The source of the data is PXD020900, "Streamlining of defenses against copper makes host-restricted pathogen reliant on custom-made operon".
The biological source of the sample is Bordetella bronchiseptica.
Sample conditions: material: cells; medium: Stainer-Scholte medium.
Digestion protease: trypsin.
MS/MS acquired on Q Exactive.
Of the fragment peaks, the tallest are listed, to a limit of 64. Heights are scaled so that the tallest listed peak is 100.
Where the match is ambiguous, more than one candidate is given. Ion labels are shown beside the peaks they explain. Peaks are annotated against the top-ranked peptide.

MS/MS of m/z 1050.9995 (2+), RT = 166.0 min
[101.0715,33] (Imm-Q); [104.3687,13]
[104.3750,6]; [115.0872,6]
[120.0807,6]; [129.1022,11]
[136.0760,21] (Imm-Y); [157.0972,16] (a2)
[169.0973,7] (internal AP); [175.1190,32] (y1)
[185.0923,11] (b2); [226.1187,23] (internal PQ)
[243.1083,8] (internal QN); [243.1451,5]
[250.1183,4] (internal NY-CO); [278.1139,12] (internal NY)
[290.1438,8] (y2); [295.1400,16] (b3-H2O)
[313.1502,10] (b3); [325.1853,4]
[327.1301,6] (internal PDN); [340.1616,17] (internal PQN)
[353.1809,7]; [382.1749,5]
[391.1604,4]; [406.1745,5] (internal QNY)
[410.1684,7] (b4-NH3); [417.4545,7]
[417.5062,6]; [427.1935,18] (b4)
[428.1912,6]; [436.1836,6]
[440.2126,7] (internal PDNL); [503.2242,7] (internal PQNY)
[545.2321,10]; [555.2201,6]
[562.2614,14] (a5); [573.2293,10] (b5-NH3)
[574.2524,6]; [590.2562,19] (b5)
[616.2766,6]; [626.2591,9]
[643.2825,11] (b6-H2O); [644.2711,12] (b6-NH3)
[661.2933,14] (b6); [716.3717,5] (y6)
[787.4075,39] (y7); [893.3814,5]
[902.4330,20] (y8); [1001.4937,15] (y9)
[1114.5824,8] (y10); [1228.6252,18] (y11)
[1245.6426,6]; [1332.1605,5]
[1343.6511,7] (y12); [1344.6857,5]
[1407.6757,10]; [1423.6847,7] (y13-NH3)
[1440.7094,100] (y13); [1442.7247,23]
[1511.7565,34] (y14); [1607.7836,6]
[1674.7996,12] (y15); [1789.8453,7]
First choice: SPQNYAPDNLVDAQNALDR (near certain, 99%)
Chemical formula: C88H137N27O33 | Explained intensity: 76% | Bonds covered: 14 of 18 | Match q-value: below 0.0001 | Protein match: Cysteine--tRNA ligase (cysS, Q7WLL0) | Precursor neutral mass: 2099.984 Da | Order taken from the database: S1-P2, Q14-L17